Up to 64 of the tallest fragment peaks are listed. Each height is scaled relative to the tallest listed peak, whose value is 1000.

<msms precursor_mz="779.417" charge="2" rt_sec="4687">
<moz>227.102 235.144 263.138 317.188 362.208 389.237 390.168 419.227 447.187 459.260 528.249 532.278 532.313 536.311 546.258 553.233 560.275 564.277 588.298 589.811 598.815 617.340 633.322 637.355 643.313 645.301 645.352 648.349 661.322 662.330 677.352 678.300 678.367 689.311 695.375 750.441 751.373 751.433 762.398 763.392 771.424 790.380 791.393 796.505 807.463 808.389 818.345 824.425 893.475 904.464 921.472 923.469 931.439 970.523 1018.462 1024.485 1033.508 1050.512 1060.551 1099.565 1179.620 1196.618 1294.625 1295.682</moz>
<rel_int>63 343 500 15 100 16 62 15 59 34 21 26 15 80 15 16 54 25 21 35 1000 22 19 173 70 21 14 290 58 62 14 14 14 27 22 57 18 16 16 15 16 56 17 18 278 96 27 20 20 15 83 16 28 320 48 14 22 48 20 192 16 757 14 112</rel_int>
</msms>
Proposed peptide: YVVPEYGLTFLEK (0.99)
PTMs: none
Molecular formula: C76H112N14O21
Calculated monoisotopic mass: 1556.8126 Da
Explained intensity: 86%
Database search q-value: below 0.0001
Residues whose order the peaks leave open: Y1-V2, L11-K13
Fragment annotation:
int(PE) 227.102
a2 235.144
b2 263.138
b3 362.208
y3 389.237
int(PEY) 390.168
int(GLTF) 419.227
int(PEYG) 447.187
b4 459.260
y4 536.311
int(PEYGL) 560.275
b5 588.298
y10-H2O 2+ 589.811
y10 2+ 598.815
y5 637.355
y11 2+ 648.349
int(PEYGLT) 661.322
y6 750.441
b6 751.373
b7-H2O 790.380
y7 807.463
b7 808.389
a8 893.475
b8 921.472
y8 970.523
y9 1099.565
y10 1196.618
y11 1295.682

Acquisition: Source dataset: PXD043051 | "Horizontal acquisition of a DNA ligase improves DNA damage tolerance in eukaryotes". The specimen is from Adineta vaga. Sample conditions: material: whole animal soluble protein extract. Protease: trypsin. Spectra were acquired on timsTOF Pro.